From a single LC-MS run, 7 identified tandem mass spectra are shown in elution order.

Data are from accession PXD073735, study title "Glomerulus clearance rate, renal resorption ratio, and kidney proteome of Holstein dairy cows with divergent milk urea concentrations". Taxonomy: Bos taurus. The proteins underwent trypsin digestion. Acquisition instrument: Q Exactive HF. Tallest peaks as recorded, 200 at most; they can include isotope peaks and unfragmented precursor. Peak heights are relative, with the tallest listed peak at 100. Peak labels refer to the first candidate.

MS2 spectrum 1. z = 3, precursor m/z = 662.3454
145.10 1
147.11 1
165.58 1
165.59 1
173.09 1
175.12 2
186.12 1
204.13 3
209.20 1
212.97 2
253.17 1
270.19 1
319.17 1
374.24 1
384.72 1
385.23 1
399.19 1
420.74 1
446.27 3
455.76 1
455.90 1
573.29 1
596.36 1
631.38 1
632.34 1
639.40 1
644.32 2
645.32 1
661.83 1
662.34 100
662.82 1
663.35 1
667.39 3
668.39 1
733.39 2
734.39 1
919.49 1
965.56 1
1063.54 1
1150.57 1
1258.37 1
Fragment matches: y1 +R = 175.12, y6 = 632.34, y7 +T = 733.39, b8 = 919.49, b10 +GS = 1063.54, b11 +S = 1150.57, y7 13C = 734.39
Proposed sequence: LM[+15.9949]RSRTASGSSVTSLEGAR picked at isotope +3
Reliability: highly likely
PTMs: oxidation on M2
Elemental formula: C78H140N28O30S
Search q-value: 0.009
Precursor neutral mass: 1984.014 Da (M+3 peak)

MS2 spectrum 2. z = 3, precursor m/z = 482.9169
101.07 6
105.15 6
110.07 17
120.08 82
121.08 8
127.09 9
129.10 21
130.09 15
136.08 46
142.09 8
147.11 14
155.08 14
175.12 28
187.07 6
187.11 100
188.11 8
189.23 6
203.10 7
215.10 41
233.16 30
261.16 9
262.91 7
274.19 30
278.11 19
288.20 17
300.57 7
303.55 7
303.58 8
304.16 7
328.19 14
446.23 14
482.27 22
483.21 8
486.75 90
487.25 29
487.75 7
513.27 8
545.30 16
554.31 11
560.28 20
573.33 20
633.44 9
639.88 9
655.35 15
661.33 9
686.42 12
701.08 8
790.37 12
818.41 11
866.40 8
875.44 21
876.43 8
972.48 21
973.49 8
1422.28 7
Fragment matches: y1 +R = 175.12, y2 +Q[+0.9840] = 304.16, y4 +HL = 554.31, y5 +T = 655.35, y6 +Y = 818.41, y7 +G = 875.44, y8 +P = 972.48, y8++ = 486.75, y9++ +F = 560.28, b2 +DV = 215.10, b3 +L = 328.19, a2 = 187.11, internal PG-CO = 127.09, internal PG = 155.08, internal LF-CO = 233.16, internal LF = 261.16, Imm-H = 110.07, Imm-F = 120.08, Imm-Y = 136.08, Imm-F 13C = 121.08, a2 13C = 188.11, y8++ 13C = 487.25, y7 13C = 876.43, y8 13C = 973.49
Proposed sequence: DVLFPGYTHLQ[+0.9840]R
Reliability: almost certain
PTMs: deamidation on Q11
Elemental formula: C67H99N17O19
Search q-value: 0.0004
Precursor neutral mass: 1445.729 Da

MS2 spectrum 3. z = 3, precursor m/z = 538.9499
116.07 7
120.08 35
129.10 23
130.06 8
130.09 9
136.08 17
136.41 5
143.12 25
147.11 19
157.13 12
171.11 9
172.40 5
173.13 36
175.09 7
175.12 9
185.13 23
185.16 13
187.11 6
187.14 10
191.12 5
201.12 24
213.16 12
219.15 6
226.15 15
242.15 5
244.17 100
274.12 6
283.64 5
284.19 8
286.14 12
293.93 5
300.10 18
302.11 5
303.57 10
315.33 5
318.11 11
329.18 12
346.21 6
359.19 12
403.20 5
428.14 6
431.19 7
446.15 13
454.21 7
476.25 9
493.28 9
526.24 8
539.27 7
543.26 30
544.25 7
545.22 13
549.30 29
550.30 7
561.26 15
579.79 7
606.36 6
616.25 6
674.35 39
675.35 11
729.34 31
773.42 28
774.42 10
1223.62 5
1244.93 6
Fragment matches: y1 +K = 147.11, y2 +P = 244.17, y3 +D = 359.19, y4 +W[+15.9949] = 561.26, y5 +I = 674.35, y6 +V = 773.42, b2 +IA = 185.13, b3 +V = 284.19, b8 = 729.34, y1-H2O = 129.10, y1-NH3 = 130.09, y2-H2O = 226.15, y4-H2O = 543.26, a2 = 157.13, internal IW[+15.9949]D = 431.19, y5 13C = 675.35, y6 13C = 774.42
Proposed sequence: IAVGSDADIVIW[+15.9949]DPK
Reliability: highly likely
PTMs: oxidation on W12
Elemental formula: C73H115N17O24
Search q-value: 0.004
Precursor neutral mass: 1613.828 Da

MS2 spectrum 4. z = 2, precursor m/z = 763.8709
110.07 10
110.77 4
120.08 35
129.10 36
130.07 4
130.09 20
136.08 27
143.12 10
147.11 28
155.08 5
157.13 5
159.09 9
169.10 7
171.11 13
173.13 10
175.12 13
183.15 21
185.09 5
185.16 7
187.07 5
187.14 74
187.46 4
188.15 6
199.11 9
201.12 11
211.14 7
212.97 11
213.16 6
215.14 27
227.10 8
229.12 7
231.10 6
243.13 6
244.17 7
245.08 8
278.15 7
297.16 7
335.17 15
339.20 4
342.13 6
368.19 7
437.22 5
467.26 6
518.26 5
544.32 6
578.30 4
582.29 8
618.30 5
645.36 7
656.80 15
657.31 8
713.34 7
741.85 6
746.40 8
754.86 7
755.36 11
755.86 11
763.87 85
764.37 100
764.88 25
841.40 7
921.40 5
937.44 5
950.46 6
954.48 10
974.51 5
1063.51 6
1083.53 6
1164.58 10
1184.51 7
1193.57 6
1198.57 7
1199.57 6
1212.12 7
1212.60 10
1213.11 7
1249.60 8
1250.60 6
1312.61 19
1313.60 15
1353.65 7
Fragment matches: y1 +K = 147.11, y2 +M = 278.15, y3 +G = 335.17, y7 = 841.40, y8 +L = 954.48, y9 +E = 1083.53, y10 +D = 1198.57, y11 +N = 1312.61, y11++ = 656.80, y12++ +L = 713.34, b2 +TL = 215.14, b9 = 1063.51, b11 +EG = 1249.60, y1-H2O = 129.10, y1-NH3 = 130.09, a2 = 187.14, precursor-H2O++ = 754.86, precursor-NH3++ = 755.36, precursor++ = 763.87, a2 13C = 188.15, y11++ 13C = 657.31, precursor-NH3++ 13C = 755.86, precursor++ 13C = 764.37, precursor++ 13C2 = 764.88, y10 13C = 1199.57, b11 13C = 1250.60
Proposed sequence: TLNDELEIIEGMK, carrying a sodium ion in place of a proton (+21.982 Da) at an undetermined site
Reliability: highly likely
Precursor neutral mass: 1525.727 Da

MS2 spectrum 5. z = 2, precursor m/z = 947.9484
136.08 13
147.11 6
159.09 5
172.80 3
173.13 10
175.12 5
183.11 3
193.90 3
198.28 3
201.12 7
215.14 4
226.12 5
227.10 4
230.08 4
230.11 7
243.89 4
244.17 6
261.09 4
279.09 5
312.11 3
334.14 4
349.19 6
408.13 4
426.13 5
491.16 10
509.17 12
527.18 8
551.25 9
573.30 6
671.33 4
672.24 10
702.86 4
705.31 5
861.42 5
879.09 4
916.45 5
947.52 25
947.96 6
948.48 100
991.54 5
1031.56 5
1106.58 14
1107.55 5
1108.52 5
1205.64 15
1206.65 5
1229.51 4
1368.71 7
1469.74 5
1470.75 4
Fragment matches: y1 +K = 147.11, y8 = 991.54, y9 +D = 1106.58, y10 +V = 1205.64, y11 +Y = 1368.71, y12 +T = 1469.74, b2 +[+27.9949]-SY = 279.09, b3 +M[+15.9949] = 426.13, b4 +T = 527.18, b2-H2O = 261.09, b3-H2O = 408.13, b4-H2O = 509.17, b5-H2O = 672.24, Imm-Y = 136.08, y10 13C = 1206.65, y12 13C = 1470.75
Proposed sequence: [+27.9949]-SYM[+15.9949]TYVDNIDNFLKK
Reliability: highly likely
PTMs: formylation on the N-terminus and oxidation on M3
Elemental formula: C85H127N19O28S
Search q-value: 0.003
Precursor neutral mass: 1893.882 Da

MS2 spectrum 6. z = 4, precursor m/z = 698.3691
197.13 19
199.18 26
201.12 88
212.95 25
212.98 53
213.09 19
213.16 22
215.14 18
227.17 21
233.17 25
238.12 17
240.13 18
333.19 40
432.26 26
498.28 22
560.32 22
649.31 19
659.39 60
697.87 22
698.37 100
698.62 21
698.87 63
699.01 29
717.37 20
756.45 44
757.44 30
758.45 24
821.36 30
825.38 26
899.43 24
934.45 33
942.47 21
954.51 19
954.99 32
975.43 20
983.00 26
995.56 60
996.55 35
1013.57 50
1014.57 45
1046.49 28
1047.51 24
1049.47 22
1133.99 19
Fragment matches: y2 +WK = 333.19, y3 +V = 432.26, y4 +Q = 560.32, y5 +V = 659.39, y9 = 1013.57, b2 +SI = 201.12, y9-H2O = 995.56, y9-NH3 = 996.55, y9-H2O++ = 498.28, y9 13C = 1014.57
Proposed sequence: SIVWQEVYDDEGKLLPGTVVQVWK picked at isotope +2
Reliability: highly likely
PTMs: none
Elemental formula: C130H198N30O38
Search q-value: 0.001
Precursor neutral mass: 2789.447 Da (M+2 peak)

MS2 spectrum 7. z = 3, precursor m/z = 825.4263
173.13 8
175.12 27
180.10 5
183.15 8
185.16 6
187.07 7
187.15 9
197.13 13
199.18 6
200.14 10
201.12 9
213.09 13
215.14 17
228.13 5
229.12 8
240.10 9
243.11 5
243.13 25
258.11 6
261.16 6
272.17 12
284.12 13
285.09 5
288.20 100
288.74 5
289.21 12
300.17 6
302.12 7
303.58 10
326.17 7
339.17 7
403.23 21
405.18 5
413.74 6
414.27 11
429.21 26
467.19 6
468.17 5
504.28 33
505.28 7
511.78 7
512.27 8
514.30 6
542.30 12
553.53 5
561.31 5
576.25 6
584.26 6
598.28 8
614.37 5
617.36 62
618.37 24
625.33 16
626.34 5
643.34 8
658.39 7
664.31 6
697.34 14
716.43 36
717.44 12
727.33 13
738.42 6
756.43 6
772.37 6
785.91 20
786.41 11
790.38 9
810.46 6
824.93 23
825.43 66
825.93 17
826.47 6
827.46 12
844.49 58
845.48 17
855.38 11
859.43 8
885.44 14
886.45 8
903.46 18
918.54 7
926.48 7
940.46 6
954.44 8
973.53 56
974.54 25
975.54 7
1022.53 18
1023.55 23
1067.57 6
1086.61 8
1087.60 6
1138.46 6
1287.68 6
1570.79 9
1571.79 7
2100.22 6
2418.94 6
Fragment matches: y1 +R = 175.12, y2 +I = 288.20, y3 +D = 403.23, y4 +T = 504.28, y5 +L = 617.36, y6 +V = 716.43, y7 +Q = 844.49, y8 +E = 973.53, y9 +L = 1086.61, y11 +SN = 1287.68, y14 +PDA = 1570.79, y14++ = 785.91, y15++ +M[+15.9949] = 859.43, b2 +LE = 243.13, b3 +W = 429.21, b4 +L = 542.30, b5 +T = 643.34, b6 +L = 756.43, b7 +M[+15.9949] = 903.46, y7-NH3 = 827.46, y7-H2O++ = 413.74, b5-H2O = 625.33, b6-H2O = 738.42, b7-H2O = 885.44, a2 = 215.14, a4 = 514.30, internal DA = 187.07, internal NL-CO = 200.14, internal DI-CO = 201.12, internal PD = 213.09, internal NL = 228.13, internal DI = 229.12, internal EQ-H2O = 240.10, internal EQ = 258.11, internal WL-CO = 272.17, internal PDA = 284.12, internal WL = 300.17, internal PDASNL = 598.28, y2 13C = 289.21, y4 13C = 505.28, y5 13C = 618.37, b5-H2O 13C = 626.34, y6 13C = 717.44, y14++ 13C = 786.41, b7-H2O 13C = 886.45, y14 13C = 1571.79
Proposed sequence: LEWLTLM[+15.9949]PDASNLEQVLTDIR picked at isotope +1
Reliability: almost certain
PTMs: oxidation on M7
Elemental formula: C109H177N27O36S
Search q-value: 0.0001
Precursor neutral mass: 2473.257 Da (M+1 peak)